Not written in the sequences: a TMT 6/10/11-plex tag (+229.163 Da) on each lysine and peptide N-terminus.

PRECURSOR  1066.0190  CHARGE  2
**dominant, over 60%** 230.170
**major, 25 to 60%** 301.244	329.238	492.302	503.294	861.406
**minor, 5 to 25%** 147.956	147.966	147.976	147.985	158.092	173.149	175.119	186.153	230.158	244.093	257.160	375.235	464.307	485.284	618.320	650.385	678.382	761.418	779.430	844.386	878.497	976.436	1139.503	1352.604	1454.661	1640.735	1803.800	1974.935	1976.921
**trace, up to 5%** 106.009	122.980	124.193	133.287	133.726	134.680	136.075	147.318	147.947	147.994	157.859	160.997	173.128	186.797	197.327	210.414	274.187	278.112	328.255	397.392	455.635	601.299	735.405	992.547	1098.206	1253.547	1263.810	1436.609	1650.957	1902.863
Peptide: VYWTVNYDNEDQTVR (high, 99%)
Precursor error: +0.6 ppm; Intensity explained: 73%; Backbone bonds with an ion: 13 of 14; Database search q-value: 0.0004; Organism: Canis lupus; Residues the ladder does not order: N9-E10
Explained peaks: y1 (175.119) | y2 (274.187) | y3 (375.235) | y4 (503.294) | y5 (618.320) | y7 (861.406) | y8 (976.436) | y9 (1139.503) | y10 (1253.547) | y11 (1352.604) | b1 (329.238) | b2 (492.302) | b3 (678.382) | b4 (779.430) | b5 (878.497) | b6 (992.547) | y1-NH3 (158.092) | y2-NH3 (257.160) | y4-H2O (485.284) | y5-NH3 (601.299) | y7-NH3 (844.386) | b4-H2O (761.418) | a1 (301.244) | a2 (464.307) | a3 (650.385) | int NE (244.093) | int NY (278.112) | immonium Y (136.075) | intact tag (230.170)

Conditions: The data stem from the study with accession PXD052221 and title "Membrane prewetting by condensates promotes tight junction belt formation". The analysed material came from Canis lupus familiaris. Conditions of this sample: strain: MDCK-II. Protein digestion was performed with trypsin. What were the spectra measured on? Orbitrap Fusion Lumos.